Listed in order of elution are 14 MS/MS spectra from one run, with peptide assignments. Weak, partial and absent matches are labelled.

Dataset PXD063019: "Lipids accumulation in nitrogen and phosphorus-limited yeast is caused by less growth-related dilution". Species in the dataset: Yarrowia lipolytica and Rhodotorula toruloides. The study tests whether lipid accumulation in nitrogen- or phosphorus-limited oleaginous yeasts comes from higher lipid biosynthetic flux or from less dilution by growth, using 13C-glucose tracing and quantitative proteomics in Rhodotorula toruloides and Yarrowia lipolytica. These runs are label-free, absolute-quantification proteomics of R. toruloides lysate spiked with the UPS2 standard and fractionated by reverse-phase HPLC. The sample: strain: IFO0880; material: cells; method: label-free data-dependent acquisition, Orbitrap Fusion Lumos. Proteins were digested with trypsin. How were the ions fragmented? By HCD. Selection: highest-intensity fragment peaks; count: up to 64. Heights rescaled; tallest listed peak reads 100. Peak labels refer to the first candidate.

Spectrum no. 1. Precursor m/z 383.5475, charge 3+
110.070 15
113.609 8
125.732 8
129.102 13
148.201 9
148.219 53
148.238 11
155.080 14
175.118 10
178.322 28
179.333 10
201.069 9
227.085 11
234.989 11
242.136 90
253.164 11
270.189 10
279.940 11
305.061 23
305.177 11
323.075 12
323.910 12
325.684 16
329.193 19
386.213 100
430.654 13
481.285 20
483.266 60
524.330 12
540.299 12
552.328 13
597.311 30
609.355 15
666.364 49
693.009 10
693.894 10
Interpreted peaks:
175.12 y1
329.19 y3
386.21 y4
483.27 y5
242.14 y5^2
540.30 y6
597.31 y7
270.19 b2
481.29 b5
552.33 b6
609.36 b7
305.18 b7^2
666.36 b8
253.16 b2-17
524.33 a6
155.08 GP internal
Proposed peptide: LRGPGAGGPGGPR (prob. 99%)
Elemental formula: C48H81N19O14
Precursor neutral mass: 1147.621 Da

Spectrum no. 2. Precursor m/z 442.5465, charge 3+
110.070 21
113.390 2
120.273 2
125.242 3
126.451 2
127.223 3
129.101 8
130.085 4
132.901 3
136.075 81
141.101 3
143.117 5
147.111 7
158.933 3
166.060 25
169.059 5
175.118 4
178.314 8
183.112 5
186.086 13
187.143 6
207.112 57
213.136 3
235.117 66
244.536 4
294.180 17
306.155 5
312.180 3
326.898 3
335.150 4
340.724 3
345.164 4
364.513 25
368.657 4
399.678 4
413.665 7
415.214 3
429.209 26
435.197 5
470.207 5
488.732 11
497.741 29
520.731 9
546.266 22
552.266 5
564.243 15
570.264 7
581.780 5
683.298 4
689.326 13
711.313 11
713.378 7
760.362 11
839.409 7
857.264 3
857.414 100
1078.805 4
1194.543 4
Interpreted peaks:
147.11 y1
294.18 y2
552.27 y4
689.33 y5
345.16 y5^2
760.36 y6
857.41 y7
429.21 y7^2
497.74 y8^2
546.27 y9^2
364.51 y9^3
581.78 y10^2
235.12 b4^2
129.10 y1-18
130.09 y1-17
839.41 y7-18
488.73 y8-18^2
207.11 a2
306.16 APH internal
435.20 PAHE internal
564.24 PAHEE internal
711.31 PAHEEF internal
110.07 H immonium
136.08 Y immonium
Proposed peptide: YAPHPAHEEFK (prob. 99%)
Elemental formula: C62H84N16O17
Precursor neutral mass: 1324.618 Da

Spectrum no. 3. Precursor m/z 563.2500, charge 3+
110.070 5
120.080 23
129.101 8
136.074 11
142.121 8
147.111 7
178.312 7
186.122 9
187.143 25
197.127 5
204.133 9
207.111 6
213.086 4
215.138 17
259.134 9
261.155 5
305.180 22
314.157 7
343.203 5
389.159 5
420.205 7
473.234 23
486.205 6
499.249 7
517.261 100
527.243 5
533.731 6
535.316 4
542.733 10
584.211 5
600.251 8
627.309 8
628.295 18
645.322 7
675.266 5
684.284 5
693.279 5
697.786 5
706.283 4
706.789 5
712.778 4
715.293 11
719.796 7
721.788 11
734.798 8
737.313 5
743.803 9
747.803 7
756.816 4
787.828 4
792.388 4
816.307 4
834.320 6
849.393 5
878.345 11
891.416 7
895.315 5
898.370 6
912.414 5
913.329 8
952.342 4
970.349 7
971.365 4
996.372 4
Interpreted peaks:
147.11 y1
204.13 y2
305.18 y3
420.21 y4
517.26 y5
259.13 y5^2
645.32 y6
792.39 y7
737.31 y14^2
787.83 y15^2
215.14 b2
584.21 b5
129.10 y1-18
186.12 y2-18
499.25 y5-18
627.31 y6-18
628.30 y6-17
314.16 y6-18^2
197.13 b2-18
878.35 b9-18
187.14 a2
213.09 DP internal
120.08 F immonium
Proposed peptide: ITTEDPASGFQPDTGK plus an aluminium ion in place of three protons (+23.958 Da), site not determined (prob. 90%)
From protein: Pyruvate carboxylase (FGENESH: predicted gene_9.320, A0A0K3CJJ9)
Residues: 378-393
Organism: Rhodotorula toruloides
Precursor neutral mass: 1686.728 Da

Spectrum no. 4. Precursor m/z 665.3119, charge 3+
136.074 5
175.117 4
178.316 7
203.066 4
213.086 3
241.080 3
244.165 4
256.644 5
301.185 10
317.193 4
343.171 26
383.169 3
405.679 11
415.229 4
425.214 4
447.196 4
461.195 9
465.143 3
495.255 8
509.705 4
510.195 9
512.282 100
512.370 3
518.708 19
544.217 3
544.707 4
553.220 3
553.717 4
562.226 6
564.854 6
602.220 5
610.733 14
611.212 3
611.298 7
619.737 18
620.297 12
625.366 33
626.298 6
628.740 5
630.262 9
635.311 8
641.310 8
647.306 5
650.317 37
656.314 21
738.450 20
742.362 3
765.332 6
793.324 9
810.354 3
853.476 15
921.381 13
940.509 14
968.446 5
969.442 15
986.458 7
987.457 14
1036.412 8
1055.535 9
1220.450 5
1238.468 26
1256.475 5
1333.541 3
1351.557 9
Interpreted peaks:
244.17 y2
301.19 y3
415.23 y4
512.28 y5
256.64 y5^2
625.37 y6
738.45 y7
853.48 y8
940.51 y9
1055.54 y10
742.36 y13^2
1256.48 b10
628.74 b10^2
495.26 y5-17
241.08 b2-18
630.26 b5-18
793.32 b6-18
921.38 b7-18
461.20 b7-18^2
1036.41 b8-18
518.71 b8-18^2
562.23 b9-18^2
1238.47 b10-18
619.74 b10-18^2
1351.56 b11-18
203.07 DS internal
544.22 HYQD internal
136.07 Y immonium
Proposed peptide: EEVH(ox)HYQDSDLLPNGPK (prob. 65%) or EEVHH(ox)YQDSDLLPNGPK (prob. 5%)
The doubt is over which residue is modified.
Precursor neutral mass: 1992.914 Da

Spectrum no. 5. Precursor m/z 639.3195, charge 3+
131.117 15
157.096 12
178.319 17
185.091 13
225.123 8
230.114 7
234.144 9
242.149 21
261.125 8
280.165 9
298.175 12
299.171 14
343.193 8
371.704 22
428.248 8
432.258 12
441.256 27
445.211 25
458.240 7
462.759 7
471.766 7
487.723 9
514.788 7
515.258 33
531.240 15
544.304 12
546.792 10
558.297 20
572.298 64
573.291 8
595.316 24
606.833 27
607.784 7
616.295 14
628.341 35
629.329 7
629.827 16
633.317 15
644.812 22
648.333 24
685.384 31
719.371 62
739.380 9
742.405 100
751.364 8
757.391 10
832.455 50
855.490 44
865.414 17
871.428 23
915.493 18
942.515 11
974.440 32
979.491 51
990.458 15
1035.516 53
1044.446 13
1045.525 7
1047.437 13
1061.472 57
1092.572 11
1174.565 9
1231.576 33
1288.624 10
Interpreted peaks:
234.14 y2
458.24 y4
515.26 y5
628.34 y6
757.39 y7
871.43 y8
974.44 y9
487.72 y9^2
1061.47 y10
531.24 y10^2
1174.57 y11
1231.58 y12
616.30 y12^2
441.26 b4
572.30 b5
685.38 b6
343.19 b6^2
742.41 b7
371.70 b7^2
855.49 b8
428.25 b8^2
942.52 b9
471.77 b9^2
1045.53 b10
1288.62 b12
644.81 b12^2
739.38 y7-18
1044.45 y10-17
607.78 y12-17^2
462.76 b9-18^2
544.30 a5
633.32 p-18^3
157.10 GV internal
Proposed peptide: RGVQMIGLSCNELGSHSK (prob. 99%)
Elemental formula: C78H134N26O26S2
Precursor neutral mass: 1914.937 Da

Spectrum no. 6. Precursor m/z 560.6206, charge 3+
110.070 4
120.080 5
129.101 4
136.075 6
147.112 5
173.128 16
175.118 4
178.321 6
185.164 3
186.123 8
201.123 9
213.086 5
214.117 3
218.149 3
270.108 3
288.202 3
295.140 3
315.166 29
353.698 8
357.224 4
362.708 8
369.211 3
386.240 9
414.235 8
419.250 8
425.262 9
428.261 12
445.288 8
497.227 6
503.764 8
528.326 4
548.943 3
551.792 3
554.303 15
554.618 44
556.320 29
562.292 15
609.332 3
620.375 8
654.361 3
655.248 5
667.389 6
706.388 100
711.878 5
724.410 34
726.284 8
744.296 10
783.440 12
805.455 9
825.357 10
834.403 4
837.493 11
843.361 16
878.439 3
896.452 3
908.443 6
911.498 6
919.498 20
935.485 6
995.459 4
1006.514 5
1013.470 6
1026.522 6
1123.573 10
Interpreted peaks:
175.12 y1
288.20 y2
425.26 y3
554.30 y4
667.39 y5
724.41 y6
362.71 y6^2
837.49 y7
419.25 y7^2
654.36 y11^2
711.88 y12^2
744.30 b6
843.36 b7
1013.47 b9
655.25 b5-18
726.28 b6-18
825.36 b7-18
995.46 b9-18
554.62 p-18^3
110.07 H immonium
136.08 Y immonium
Proposed peptide: EQDHYAVLGLQ(deam)HLR (prob. 99%)
Elemental formula: C74H114N22O23
Precursor neutral mass: 1678.840 Da

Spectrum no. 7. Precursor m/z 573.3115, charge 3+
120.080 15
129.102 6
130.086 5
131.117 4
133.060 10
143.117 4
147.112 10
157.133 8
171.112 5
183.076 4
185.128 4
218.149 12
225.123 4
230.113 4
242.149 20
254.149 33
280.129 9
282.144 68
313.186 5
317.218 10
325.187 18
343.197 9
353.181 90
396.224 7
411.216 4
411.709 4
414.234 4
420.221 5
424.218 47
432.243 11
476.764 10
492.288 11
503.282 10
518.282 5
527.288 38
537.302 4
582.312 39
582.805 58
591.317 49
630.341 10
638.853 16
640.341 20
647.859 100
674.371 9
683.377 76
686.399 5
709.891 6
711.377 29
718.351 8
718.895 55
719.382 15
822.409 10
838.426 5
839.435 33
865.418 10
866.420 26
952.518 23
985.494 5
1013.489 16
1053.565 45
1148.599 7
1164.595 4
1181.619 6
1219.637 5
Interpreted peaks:
147.11 y1
218.15 y2
317.22 y3
432.24 y4
503.28 y5
640.34 y6
711.38 y7
839.44 y8
420.22 y8^2
952.52 y9
476.76 y9^2
1053.57 y10
527.29 y10^2
1181.62 y11
591.32 y11^2
647.86 y12^2
683.38 y13^2
718.90 y14^2
183.08 b2
282.14 b3
353.18 b4
424.22 b5
537.30 b6
129.10 y1-18
130.09 y1-17
414.23 y4-18
822.41 y8-17
411.22 y8-18^2
411.71 y8-17^2
518.28 y10-18^2
1164.60 y11-17
582.31 y11-18^2
582.81 y11-17^2
638.85 y12-18^2
674.37 y13-18^2
709.89 y14-18^2
254.15 a3
325.19 a4
396.22 a5
143.12 AV-28 internal
157.13 AL-28 internal
171.11 AV internal
185.13 AL internal
230.11 QT internal
242.15 LQ internal
313.19 ALQ internal
343.20 LQT internal
Proposed peptide: (pyro)-EAVAALQTLQAHADVAK (prob. 75%)
Precursor neutral mass: 1716.913 Da

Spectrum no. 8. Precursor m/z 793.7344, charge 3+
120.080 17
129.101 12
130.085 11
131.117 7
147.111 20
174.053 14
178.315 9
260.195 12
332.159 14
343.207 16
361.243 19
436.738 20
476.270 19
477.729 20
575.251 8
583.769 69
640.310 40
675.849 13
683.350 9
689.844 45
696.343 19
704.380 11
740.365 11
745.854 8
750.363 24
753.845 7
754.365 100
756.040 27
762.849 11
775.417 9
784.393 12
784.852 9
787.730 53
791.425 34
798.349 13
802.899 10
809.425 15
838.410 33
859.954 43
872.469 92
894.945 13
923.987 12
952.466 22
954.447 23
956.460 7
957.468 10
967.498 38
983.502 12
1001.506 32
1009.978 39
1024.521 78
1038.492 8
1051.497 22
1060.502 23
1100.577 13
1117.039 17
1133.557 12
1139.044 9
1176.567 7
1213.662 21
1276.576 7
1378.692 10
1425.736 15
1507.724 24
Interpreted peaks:
147.11 y1
260.20 y2
361.24 y3
476.27 y4
704.38 y6
775.42 y7
872.47 y8
436.74 y8^2
1001.51 y9
1100.58 y10
1213.66 y11
1425.74 y13
791.43 y14^2
859.95 y15^2
923.99 y16^2
967.50 y17^2
1024.52 y18^2
683.35 y18^3
1133.56 y19^2
756.04 y19^3
332.16 b2
798.35 b6
954.45 b7
477.73 b7^2
1051.50 b8
583.77 b9^2
640.31 b10^2
1378.69 b11
689.84 b11^2
1507.72 b12
754.37 b12^2
802.90 b13^2
838.41 b14^2
894.95 b15^2
952.47 b16^2
1009.98 b17^2
1060.50 b18^2
1117.04 b19^2
129.10 y1-18
130.09 y1-17
983.50 y9-18
575.25 b9-17^2
745.85 b12-17^2
787.73 p-18^3
Proposed peptide: LW(diox)NSQHRPDLVEPALDDTLK (prob. 90%)
Elemental formula: C104H163N29O35
Precursor neutral mass: 2378.181 Da

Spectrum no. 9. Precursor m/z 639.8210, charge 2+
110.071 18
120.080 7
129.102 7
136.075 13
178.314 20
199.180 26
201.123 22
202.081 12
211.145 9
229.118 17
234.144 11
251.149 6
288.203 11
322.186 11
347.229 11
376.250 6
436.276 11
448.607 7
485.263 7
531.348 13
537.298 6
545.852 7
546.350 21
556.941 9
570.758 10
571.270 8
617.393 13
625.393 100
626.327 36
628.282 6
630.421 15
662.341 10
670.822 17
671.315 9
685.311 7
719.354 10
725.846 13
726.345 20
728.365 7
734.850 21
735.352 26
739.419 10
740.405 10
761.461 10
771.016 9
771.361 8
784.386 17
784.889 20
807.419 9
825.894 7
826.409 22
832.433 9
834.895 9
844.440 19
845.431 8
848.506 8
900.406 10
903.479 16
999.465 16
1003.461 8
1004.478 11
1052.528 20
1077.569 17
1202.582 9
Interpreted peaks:
234.14 y2
347.23 y3
531.35 y5
630.42 y6
761.46 y7
848.51 y8
1077.57 y10
202.08 b2
129.10 y1-18
Proposed peptide: SNDNSMVALLSK (prob. 90%)
Elemental formula: C52H91N15O20S
Precursor neutral mass: 1277.627 Da

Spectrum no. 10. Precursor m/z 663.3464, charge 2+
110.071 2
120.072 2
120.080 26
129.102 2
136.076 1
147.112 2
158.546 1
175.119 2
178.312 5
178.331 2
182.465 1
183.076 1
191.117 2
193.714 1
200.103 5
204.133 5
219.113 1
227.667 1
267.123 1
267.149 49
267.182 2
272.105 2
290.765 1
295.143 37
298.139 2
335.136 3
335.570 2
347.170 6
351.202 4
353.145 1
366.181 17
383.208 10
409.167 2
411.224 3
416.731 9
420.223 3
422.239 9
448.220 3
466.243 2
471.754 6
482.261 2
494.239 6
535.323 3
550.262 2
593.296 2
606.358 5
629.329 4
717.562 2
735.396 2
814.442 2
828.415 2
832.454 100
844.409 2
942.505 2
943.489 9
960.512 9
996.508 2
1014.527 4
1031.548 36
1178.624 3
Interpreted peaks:
147.11 y1
204.13 y2
351.20 y3
422.24 y4
535.32 y5
606.36 y6
735.40 y7
832.45 y8
416.73 y8^2
960.51 y9
1031.55 y10
1178.62 y11
295.14 b2
366.18 b3
494.24 b4
129.10 y1-18
814.44 y8-18
942.51 y9-18
943.49 y9-17
471.75 y9-18^2
1014.53 y10-17
267.15 a2
466.24 a4
191.12 FA-28 internal
200.10 AQ internal
219.11 FA internal
298.14 PEA internal
347.17 FAQ internal
411.22 PEAL internal
482.26 PEALA internal
629.33 PEALAF internal
120.08 F immonium
Proposed peptide: FFAQPEALAFGK (prob. 99%)
Elemental formula: C65H92N14O16
Precursor neutral mass: 1324.678 Da

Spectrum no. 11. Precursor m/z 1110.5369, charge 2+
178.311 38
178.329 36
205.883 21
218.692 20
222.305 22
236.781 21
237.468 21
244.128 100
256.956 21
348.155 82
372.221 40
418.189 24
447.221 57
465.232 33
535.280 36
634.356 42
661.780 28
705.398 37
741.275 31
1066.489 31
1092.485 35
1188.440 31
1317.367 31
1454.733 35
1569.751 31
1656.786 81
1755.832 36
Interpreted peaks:
244.13 y2
372.22 y3
535.28 y4
634.36 y5
705.40 y6
1454.73 y13
1569.75 y14
1656.79 y15
1755.83 y16
465.23 b4
348.16 b3-18
447.22 b4-18
Proposed peptide: YTTVVSDTGDFESIAVYKPQ (prob. 90%)
Elemental formula: C100H150N22O35
Precursor neutral mass: 2219.059 Da

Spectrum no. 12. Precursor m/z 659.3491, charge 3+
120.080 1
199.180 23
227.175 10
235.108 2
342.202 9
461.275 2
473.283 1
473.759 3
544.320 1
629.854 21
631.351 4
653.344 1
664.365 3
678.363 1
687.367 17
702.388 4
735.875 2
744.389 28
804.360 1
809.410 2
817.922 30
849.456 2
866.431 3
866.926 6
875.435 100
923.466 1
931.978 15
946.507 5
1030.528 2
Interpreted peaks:
473.28 y4
544.32 y5
631.35 y6
702.39 y7
849.46 y8
946.51 y9
473.76 y9^2
629.85 y12^2
687.37 y13^2
744.39 y14^2
817.92 y15^2
875.44 y16^2
931.98 y17^2
227.18 b2
342.20 b3
1030.53 b9
678.36 y13-18^2
735.88 y14-17^2
809.41 y15-17^2
866.43 y16-18^2
866.93 y16-17^2
923.47 y17-17^2
199.18 a2
653.34 p-18^3
120.08 F immonium
Proposed peptide: LLDFNN(deam)GRVPFASAQIGR (prob. 99%)
Elemental formula: C88H138N26O26
Precursor neutral mass: 1975.025 Da

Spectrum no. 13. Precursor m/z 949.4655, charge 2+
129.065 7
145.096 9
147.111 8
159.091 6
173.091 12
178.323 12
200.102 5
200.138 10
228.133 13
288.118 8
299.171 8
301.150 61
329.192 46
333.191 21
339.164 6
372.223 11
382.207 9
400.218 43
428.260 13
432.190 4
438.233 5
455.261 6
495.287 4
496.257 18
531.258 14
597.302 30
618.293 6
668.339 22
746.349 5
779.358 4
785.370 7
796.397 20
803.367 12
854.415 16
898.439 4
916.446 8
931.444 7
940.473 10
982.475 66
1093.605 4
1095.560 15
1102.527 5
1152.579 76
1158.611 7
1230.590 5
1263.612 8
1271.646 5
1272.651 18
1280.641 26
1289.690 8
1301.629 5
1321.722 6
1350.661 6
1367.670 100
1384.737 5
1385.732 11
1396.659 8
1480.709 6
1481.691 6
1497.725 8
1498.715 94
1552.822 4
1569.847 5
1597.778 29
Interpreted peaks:
147.11 y1
333.19 y2
496.26 y3
597.30 y4
668.34 y5
796.40 y6
982.48 y7
1095.56 y8
1152.58 y9
1280.64 y10
1367.67 y11
1498.72 y12
1597.78 y13
173.09 b2
301.15 b3
400.22 b4
531.26 b5
618.29 b6
746.35 b7
803.37 b8
916.45 b9
1102.53 b10
1230.59 b11
1301.63 b12
1263.61 y10-17
1480.71 y12-18
1481.69 y12-17
854.42 y14-18^2
382.21 b4-18
898.44 b9-18
145.10 a2
372.22 a4
200.10 AQ internal
200.14 QV-28 internal
228.13 QV internal
299.17 AQV internal
159.09 W immonium
Proposed peptide: TAQVMSQGIWQATYWK (prob. 99%)
Elemental formula: C87H128N22O24S
Precursor neutral mass: 1896.916 Da

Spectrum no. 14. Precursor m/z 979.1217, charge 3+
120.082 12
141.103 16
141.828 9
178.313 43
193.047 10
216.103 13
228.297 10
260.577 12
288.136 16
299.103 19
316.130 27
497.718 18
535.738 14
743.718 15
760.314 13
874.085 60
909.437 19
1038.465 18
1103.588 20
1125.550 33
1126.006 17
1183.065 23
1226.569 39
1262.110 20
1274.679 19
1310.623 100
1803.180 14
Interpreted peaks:
909.44 y8
1038.47 y9
1125.55 y20^2
1183.07 y21^2
1226.57 y22^2
1262.11 y23^2
1310.62 y24^2
874.09 y24^3
316.13 b2
288.14 a2
120.08 F immonium
Proposed peptide: WEPASN(deam)GANFPHLYAQLEGENVESFK (prob. 85%)
Elemental formula: C133H187N33O43
From protein: DUF952 domain protein (FGENESH: predicted gene_6.267, A0A0K3CCK0)
Residues: 91-116
Organism: Rhodotorula toruloides
Precursor neutral mass: 2934.343 Da